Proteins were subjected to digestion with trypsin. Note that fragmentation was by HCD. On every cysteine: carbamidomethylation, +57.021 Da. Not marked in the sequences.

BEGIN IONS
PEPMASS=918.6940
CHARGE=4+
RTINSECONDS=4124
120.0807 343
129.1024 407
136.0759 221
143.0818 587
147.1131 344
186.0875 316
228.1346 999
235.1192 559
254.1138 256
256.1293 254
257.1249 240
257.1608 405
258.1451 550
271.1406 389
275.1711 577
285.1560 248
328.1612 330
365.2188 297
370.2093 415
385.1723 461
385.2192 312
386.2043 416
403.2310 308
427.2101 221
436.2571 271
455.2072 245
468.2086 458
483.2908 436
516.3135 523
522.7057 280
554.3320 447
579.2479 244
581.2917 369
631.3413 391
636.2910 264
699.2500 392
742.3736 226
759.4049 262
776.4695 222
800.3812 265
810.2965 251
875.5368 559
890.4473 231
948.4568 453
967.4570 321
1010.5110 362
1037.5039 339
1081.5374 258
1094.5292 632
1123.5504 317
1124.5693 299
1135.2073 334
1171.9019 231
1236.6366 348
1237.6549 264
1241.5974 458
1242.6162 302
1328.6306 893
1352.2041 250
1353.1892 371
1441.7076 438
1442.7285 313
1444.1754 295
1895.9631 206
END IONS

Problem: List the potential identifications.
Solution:
- [+43.0058]-VQGSCEGAHPHLLLSFPYGHLSFGFMQDLQQK, 99%

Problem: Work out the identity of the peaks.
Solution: imm. F 120.0807; y1-H2O 129.1024; imm. Y 136.0759; b1 143.0818; y1 147.1131; internal QG 186.0875; internal HP 235.1192; b2-NH3 254.1138; internal QQ 257.1249; y2-H2O 257.1608; y2-NH3 258.1451; b2 271.1406; y2 275.1711; b3 328.1612; internal LQQ 370.2093; y3-H2O 385.2192; y3-NH3 386.2043; y3 403.2310; internal PYGH 455.2072; y4 516.3135; y5 631.3413; y6-NH3 742.3736; y6 759.4049; y7 890.4473; y16++ 948.4568; y8 1037.5039; y9 1094.5292; y10 1241.5974; y11 1328.6306; y23++ 1352.2041; y12 1441.7076

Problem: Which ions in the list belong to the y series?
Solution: y1, y2, y3, y4, y5, y6, y7, y8, y9, y10, y11, y12, y16 and y23.